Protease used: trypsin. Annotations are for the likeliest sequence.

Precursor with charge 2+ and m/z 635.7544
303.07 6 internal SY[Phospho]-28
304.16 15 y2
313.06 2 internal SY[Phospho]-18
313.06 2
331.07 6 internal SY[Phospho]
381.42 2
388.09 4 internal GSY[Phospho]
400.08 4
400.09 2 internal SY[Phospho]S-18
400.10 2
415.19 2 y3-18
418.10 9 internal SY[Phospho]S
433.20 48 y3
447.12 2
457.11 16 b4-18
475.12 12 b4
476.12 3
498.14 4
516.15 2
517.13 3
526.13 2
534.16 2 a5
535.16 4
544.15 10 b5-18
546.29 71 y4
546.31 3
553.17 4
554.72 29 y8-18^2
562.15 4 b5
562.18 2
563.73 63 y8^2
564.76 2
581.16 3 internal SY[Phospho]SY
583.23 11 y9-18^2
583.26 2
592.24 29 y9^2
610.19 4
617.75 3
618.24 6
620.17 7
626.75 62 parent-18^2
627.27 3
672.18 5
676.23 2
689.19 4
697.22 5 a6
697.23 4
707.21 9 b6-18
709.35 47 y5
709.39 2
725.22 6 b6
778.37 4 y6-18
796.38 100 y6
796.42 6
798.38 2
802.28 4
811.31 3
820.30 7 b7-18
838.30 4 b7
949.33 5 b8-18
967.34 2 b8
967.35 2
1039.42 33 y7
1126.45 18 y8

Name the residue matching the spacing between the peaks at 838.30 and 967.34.
Spacing 129.04 -> glutamate (E), residue mass 129.04.

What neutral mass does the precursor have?
By the relation M = (m/z − 1.00728) × 2, M is 1269.494 Da.

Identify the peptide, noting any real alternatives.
{"SGSY[Phospho]SYLEER": "firm"}